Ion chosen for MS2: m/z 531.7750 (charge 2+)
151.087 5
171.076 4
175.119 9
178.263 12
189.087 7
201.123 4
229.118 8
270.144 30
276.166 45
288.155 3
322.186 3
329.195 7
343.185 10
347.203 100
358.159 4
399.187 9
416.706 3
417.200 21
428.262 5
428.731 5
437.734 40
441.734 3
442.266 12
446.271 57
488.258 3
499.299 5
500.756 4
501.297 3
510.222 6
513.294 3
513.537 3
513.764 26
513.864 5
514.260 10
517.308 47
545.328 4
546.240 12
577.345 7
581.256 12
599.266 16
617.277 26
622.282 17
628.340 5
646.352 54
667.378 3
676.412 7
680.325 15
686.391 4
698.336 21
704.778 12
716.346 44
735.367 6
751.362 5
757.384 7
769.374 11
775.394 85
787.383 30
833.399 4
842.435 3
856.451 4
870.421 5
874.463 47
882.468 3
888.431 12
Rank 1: STVEEAVATR - 0.99
Modifications: none
Error: +0.1 ppm
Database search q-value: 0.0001
Protein match: Apoptotic chromatin condensation inducer in the nucleus (ACIN1, Q9UKV3)
Observed mass: 1061.535 Da
Residues whose order the peaks leave open: none
Ion assignments: 171.076 [b2-H2O], 175.119 [y1], 189.087 [b2], 201.123 [internal TV], 229.118 [internal VE], 270.144 [b3-H2O], 276.166 [y2], 288.155 [b3], 329.195 [y3-H2O], 347.203 [y3], 358.159 [internal VEE], 399.187 [b4-H2O], 417.200 [b4], 428.262 [y4-H2O], 428.731 [y8-H2O++], 437.734 [y8++], 446.271 [y4], 488.258 [y9++], 499.299 [y5-H2O], 517.308 [y5], 546.240 [b5], 599.266 [b6-H2O], 617.277 [b6], 628.340 [y6-H2O], 646.352 [y6], 698.336 [b7-H2O], 716.346 [b7], 757.384 [y7-H2O], 769.374 [b8-H2O], 775.394 [y7], 787.383 [b8], 856.451 [y8-H2O], 870.421 [b9-H2O], 874.463 [y8], 888.431 [b9]

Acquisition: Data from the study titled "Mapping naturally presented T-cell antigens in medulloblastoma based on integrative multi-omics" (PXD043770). Source species: Homo sapiens. Conditions of this sample: material: brain tumor tissue; clinical group: medulloblastoma; extract: HLA class I immunoprecipitation (W6/32). Enzyme field: none; sample not digested. MS/MS on Orbitrap Fusion Lumos, fragmentation by CID.